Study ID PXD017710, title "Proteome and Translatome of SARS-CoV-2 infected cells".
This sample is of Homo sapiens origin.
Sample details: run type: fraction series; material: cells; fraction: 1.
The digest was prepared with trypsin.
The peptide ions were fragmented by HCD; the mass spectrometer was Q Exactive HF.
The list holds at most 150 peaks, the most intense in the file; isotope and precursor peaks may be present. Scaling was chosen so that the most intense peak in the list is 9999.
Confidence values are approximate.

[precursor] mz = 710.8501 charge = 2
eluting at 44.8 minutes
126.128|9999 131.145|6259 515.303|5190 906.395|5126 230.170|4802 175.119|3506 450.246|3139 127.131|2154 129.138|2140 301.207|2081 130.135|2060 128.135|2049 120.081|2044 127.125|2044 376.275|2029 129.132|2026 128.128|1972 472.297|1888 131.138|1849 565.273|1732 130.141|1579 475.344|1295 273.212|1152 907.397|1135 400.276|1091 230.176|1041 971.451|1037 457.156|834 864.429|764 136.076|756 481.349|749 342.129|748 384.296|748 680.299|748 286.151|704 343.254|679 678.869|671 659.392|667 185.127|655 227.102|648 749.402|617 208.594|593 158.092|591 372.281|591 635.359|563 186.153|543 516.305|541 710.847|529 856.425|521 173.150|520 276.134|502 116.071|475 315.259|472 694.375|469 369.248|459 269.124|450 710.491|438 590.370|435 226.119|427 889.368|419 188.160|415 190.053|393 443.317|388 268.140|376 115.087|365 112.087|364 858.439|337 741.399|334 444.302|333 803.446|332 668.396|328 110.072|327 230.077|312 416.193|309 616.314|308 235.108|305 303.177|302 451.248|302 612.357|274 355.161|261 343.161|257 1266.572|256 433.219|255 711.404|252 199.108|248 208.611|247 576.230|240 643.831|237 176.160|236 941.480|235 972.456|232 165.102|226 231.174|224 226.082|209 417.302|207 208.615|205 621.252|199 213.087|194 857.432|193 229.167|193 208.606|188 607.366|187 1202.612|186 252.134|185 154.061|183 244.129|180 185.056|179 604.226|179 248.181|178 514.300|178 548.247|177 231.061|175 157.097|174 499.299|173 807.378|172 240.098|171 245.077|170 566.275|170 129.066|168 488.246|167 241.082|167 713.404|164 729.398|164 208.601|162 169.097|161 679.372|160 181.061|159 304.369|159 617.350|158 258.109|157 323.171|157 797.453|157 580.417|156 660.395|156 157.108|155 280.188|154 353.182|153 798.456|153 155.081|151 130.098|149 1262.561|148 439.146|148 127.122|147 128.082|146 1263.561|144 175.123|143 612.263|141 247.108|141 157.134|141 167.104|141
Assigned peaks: reporter 126.13; reporter 131.15; b3+ 515.30; y7+ 906.40; whole tag 230.17; y1+ 175.12; y3+ 450.25; reporter 127.13; reporter 129.14; b1+ 301.21; reporter 130.14; reporter 128.14; imm(F) 120.08; reporter 127.13; reporter 129.13; reporter 128.13; reporter 131.14; y4+ 565.27; reporter 130.14; a1+ 273.21; y7+ isotope 907.40; b2+ 400.28; b7+ 971.45; internal-DPED 457.16; internal-DPE 342.13; y5+ 680.30; y2-NH3+ 286.15; internal-PE 227.10; y1-NH3+ 158.09; a2+ 372.28; b3+ isotope 516.31; prec++ 710.85; b6+ 856.43; internal-FQ 276.13; y7-NH3+ 889.37; imm(R-NH3) 112.09; b5+ 741.40; y2+ 303.18; y3+ isotope 451.25; b4+ 612.36; y3-NH3+ 433.22; internal-PE-CO 199.11; b7+ isotope 972.46; whole tag isotope 231.17; internal-DP 213.09; b6+ isotope 857.43; internal-PEDDF 604.23; y4-NH3+ 548.25; internal-DD 231.06; internal-ED 245.08; y4+ isotope 566.28; a5+ 713.40; y1-H2O+ 157.11; reporter 127.12
Rank 1: (tmt)-AVDPEDDFQR [very high, 99%]
Mods: a TMT 6/10/11-plex tag on the N-terminus | Formula: C58[13C]4H94N15[15N]O22 | Explained intensity: 70% | Cleavages seen: 9 of 9 | Protein match: Probable rRNA-processing protein EBP2 (EBNA1BP2, Q99848) | Species: Homo sapiens | Measured neutral mass: 1419.686 Da | Stretches of unproven order: none